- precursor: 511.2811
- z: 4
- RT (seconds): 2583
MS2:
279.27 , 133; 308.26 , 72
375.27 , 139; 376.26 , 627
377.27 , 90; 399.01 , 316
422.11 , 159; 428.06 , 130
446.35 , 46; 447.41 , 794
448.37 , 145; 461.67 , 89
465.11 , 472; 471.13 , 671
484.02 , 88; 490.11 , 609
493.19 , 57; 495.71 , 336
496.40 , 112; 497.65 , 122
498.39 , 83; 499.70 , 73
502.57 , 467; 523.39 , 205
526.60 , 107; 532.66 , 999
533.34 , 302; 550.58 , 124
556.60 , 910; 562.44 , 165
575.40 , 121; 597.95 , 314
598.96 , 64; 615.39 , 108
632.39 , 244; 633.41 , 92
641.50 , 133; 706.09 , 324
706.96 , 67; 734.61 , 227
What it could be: {"(+229.16)-RPLSSSHEASEGQAK(+229.16)": "99%"}
PTMs: a TMT 6/10/11-plex tag on the N-terminus and a TMT 6/10/11-plex tag on K15
Theoretical neutral mass: 2041.0958 Da
Error: -0.3 ppm
Explained intensity: 69%
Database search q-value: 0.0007
From protein: Phosphatase and actin regulator 4 (PHACTR4, Q8IZ21)
Position in protein: 173-187
Fragment matches: 376.26 y1, 377.27 y1 iso1, 399.01 b9+++, 428.06 b10+++, 447.41 y2, 448.37 y2 iso1, 471.13 b11+++, 490.11 b12+++, 497.65 b7++, 532.66 b13+++, 556.60 b14+++, 562.44 b8++, 575.40 y3, 597.95 b9++, 615.39 y4-NH3, 632.39 y4, 633.41 y4 iso1, 641.50 b10++, 706.09 b11++, 734.61 b12++

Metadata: Species of origin: Homo sapiens. Protein cleavage by trypsin. Fragmentation was carried out by CID, with Orbitrap Fusion as the instrument. Fragment m/z values are accurate only to about 0.5.